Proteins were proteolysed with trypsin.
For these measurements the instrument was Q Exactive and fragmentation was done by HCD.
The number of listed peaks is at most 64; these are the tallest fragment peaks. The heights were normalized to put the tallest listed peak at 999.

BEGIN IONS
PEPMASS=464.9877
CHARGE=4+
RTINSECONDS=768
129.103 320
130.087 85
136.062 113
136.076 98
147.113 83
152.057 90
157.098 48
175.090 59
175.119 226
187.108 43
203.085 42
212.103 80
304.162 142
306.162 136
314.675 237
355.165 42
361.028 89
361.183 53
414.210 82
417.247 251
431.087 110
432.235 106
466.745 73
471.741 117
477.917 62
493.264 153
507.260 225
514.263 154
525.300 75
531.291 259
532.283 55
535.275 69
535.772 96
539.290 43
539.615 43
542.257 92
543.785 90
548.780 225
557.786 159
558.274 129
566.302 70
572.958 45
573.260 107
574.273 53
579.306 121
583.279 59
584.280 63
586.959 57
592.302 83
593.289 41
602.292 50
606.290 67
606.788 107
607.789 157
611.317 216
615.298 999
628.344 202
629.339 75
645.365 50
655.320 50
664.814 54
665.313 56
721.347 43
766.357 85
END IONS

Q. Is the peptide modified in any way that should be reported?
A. No, none to report.

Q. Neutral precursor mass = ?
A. It is 1855.922 Da, since (m/z − 1.00728) × 4 gives that value.

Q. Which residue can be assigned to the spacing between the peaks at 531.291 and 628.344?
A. The observed gap, 97.053, agrees with the residue mass of proline (P), 97.053.

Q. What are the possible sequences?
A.
1. RQEVDRTGATDPNLER | secure

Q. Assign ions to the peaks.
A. 615.298 = b11²⁺ | 531.291 = y4 | 417.247 = y3 | 314.675 = y5²⁺ | 175.119 = y1 | 548.780 = b10-H2O²⁺ | 507.260 = b9²⁺ | 611.317 = y5-NH3 | 628.344 = y5 | 557.786 = b10²⁺ | 514.263 = y4-NH3 | 304.162 = y2 | 306.162 = y5-NH3²⁺ | 471.741 = b8²⁺ | 606.788 = b11-NH3²⁺ | 414.210 = b3 | 212.103 = internal-PN | 606.290 = b11-H2O²⁺

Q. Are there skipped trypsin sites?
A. Yes, 2; the enzyme did not cut after R1 and R6.